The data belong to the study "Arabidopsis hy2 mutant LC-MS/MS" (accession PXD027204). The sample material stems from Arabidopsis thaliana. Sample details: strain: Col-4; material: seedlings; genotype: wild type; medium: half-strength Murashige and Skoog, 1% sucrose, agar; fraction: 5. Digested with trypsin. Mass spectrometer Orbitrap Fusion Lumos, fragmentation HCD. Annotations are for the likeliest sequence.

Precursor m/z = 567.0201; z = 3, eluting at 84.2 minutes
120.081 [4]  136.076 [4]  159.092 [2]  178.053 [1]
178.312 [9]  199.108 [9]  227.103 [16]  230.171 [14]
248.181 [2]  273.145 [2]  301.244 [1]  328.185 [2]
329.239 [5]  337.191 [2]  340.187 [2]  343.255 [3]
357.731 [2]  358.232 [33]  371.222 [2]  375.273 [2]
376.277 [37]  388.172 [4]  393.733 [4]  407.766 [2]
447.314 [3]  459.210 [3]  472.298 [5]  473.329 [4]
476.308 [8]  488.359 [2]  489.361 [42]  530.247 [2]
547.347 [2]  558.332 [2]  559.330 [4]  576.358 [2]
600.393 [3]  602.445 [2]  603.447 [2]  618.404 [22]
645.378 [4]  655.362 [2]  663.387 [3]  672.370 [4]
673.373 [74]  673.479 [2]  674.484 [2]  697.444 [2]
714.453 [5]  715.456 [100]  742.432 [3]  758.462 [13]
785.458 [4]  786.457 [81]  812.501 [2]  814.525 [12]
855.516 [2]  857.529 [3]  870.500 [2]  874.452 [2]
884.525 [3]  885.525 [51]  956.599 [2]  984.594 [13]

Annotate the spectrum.
int(PE-CO)	199.108
int(PE)	227.103
whole tag	230.171
int(PEI)	340.187
b1	343.255
y4(2+)	358.232
y1	376.277
y5(2+)	407.766
b2	472.298
y2	489.361
b3	559.330
y3-H2O	600.393
y3	618.404
a4	645.378
b4-H2O	655.362
b4	673.373
y4-H2O	697.444
y4	715.456
a5	758.462
b5	786.457
y5	814.525
a6	857.529
b6	885.525
a7	956.599
b7	984.594

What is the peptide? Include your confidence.
(+229.16)-LESNIVVPEIK(+229.16)
Chance of being right: 0.99